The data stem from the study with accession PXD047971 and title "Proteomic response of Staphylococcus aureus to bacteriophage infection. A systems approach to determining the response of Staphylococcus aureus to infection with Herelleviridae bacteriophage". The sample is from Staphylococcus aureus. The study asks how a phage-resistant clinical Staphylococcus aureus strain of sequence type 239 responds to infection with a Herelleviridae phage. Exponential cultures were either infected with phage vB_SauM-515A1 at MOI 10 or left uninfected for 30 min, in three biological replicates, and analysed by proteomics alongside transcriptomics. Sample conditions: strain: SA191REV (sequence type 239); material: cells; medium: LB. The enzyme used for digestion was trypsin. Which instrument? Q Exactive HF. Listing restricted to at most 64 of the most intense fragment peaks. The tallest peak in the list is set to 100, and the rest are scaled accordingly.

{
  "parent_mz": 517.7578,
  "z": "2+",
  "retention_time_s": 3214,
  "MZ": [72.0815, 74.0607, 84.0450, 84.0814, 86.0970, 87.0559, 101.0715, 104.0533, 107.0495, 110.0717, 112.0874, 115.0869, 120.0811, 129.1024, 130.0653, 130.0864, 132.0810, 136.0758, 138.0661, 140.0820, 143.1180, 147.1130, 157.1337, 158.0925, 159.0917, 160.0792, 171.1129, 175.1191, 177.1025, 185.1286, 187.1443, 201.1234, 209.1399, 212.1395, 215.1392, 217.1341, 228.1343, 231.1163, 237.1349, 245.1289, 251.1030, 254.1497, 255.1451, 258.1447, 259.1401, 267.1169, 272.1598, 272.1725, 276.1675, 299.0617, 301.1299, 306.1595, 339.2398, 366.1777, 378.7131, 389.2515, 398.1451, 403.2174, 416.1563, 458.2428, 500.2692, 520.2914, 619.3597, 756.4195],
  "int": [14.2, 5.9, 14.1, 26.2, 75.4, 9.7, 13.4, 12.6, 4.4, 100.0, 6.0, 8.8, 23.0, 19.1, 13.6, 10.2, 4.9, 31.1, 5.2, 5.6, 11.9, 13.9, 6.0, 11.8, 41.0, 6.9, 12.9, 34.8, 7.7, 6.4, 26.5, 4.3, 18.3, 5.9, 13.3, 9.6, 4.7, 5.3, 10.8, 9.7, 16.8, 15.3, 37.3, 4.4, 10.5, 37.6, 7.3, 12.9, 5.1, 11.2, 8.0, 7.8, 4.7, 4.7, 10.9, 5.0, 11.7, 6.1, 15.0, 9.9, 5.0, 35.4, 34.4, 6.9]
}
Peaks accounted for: imm H 110.0717 | imm L/I 86.0970 | y4 520.2914 | y1 175.1191 | y5 619.3597 | imm Y 136.0758 | int. IT-CO 187.1443 | int. HV-CO 209.1399 | a2 251.1030 | b3 416.1563 | imm V 72.0815 | int. IT 215.1392 | imm M 104.0533 | y1-NH3 158.0925 | b3-H2O 398.1451 | y6 2+ 378.7131 | int. HV 237.1349 | y2-NH3 259.1401 | int. YH 301.1299 | y6 756.4195 | imm R-NH3 112.0874 | imm T 74.0607 | int. VM 231.1163 | y2 276.1675 | y3 389.2515
Matches:
1) DYHVMITR 99%
Monoisotopic mass: 1033.5015 Da; Mass error: -0.4 ppm; Matched intensity: 53%; Observed mass: 1033.501 Da